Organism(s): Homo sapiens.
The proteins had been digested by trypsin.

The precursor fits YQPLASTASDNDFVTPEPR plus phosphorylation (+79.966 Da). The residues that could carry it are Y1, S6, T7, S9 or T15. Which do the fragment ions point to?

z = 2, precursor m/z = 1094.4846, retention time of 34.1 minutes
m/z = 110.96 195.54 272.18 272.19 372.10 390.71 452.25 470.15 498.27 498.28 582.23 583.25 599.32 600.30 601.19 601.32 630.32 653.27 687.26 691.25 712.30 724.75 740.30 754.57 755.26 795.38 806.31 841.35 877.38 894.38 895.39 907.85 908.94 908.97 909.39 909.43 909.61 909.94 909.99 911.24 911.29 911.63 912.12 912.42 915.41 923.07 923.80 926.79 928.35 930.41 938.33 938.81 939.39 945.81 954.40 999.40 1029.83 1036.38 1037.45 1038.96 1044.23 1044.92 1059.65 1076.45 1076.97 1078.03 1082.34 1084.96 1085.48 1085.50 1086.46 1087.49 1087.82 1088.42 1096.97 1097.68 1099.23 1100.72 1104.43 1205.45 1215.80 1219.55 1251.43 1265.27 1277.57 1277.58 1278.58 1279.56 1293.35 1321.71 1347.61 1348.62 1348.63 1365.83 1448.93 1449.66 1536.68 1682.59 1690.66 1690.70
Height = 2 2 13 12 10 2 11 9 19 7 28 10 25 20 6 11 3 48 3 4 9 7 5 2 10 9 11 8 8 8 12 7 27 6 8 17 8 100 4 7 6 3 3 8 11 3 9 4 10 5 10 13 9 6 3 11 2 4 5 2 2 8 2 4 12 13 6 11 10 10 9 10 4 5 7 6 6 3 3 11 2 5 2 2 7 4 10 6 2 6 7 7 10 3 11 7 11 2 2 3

The site is Y1, that is, Y(ph)QPLASTASDNDFVTPEPR. ion(s): b4+ at 582.23, b5+ at 653.27 and y17++ at 908.94 | fits: Y1 | does not fit: S6. There is a fit between b4+ at 582.23, b5+ at 653.27 and y17++ at 908.94 and Y1, and none between b4+ at 582.23, b5+ at 653.27 and y17++ at 908.94 and T7. Looking at b4+ at 582.23, b5+ at 653.27 and y17++ at 908.94, the match is with Y1, not with S9.

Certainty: almost certain
Peak labels: 272.18 = y2+, 372.10 = b2+, 498.27 = y4+, 582.23 = b4+, 599.32 = y5+, 653.27 = b5+, 740.30 = b6+, 841.35 = b7+, 894.38 = b8-H2O+, 908.94 = y17++, 999.40 = b9+, 1085.48 = precursor-H2O++, 1347.61 = y12+, 1348.62 = y12+ 13C, 1690.70 = b15+